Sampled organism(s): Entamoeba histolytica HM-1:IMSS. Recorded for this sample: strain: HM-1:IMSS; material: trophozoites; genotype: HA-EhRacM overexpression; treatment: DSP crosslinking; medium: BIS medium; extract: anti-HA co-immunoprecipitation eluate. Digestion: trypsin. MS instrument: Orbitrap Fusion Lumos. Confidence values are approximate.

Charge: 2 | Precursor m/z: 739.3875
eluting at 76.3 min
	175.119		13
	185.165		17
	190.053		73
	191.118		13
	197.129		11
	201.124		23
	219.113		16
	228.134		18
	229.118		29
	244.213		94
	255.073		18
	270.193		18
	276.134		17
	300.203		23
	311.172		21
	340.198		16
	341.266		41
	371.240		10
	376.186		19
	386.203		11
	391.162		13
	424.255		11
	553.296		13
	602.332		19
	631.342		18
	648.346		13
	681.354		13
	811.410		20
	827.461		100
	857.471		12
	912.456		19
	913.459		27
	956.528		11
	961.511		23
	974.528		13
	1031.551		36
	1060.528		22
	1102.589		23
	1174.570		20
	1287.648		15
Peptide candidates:
  LDFAGFPVNIEQK [0.99]
Molecular formula: C69H104N16O20
Error: -0.6 ppm
Share of listed intensity explained: 39%
Bond coverage: 6 of 12
Order not shown by the fragments: L1-D2, P7-V8, N9-K13
Peak identities:
| m/z | ion |
|---|---|
| 201.124 | a2 |
| 229.118 | b2 |
| 276.134 | int. FAG |
| 311.172 | int. PVN |
| 376.186 | b3 |
| 386.203 | y3-H2O |
| 391.162 | int. DFAG |
| 424.255 | int. PVNI |
| 553.296 | int. PVNIE |
| 631.342 | y5 |
| 681.354 | int. PVNIEQ |
| 827.461 | y7 |
| 956.528 | y8-H2O |
| 974.528 | y8 |
| 1031.551 | y9 |
| 1102.589 | y10 |